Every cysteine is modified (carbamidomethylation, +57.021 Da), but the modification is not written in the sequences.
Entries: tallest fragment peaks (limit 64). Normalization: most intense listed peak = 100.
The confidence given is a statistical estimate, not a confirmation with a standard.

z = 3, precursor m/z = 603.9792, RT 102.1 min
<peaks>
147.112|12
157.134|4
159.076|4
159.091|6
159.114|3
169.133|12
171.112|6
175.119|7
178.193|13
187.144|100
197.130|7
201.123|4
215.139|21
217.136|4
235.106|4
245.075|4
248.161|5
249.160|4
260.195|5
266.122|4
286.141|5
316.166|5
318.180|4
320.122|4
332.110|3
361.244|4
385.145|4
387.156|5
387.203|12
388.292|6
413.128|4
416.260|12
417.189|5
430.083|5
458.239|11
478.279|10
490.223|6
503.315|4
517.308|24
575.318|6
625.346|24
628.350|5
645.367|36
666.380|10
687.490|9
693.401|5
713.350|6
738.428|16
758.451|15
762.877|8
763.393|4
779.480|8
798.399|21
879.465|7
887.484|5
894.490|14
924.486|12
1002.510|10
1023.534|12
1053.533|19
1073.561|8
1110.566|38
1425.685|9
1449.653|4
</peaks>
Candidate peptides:
  TIAVD(-h2o)FASEDIYDKIK (confidence 85%)
Chemical formula: C83H128N18O27
Intensity explained: 43%
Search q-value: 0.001
Species: Homo sapiens
What each peak is:
a(2): 187.14
y(9): 1110.57
y(14)++: 798.40
b(2): 215.14
y(7): 894.49
y(8): 1023.53
y(1): 147.11
y(5): 666.38
y(12): 1425.69
y(13)++: 762.88
b(2)-H2O: 197.13
y(12)++: 713.35
internal AV: 171.11
y(3): 388.29
y(2): 260.20
internal AS: 159.08
internal ED: 245.08
y(4): 503.32
internal SED: 332.11

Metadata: Sample species: Homo sapiens. Conditions of this sample: material: retinal pigment epithelium, organelle-enriched fraction; clinical group: no AMD (Minnesota Grading System stage 1). The peptides result from digestion with trypsin. Data were collected on Orbitrap Fusion Lumos.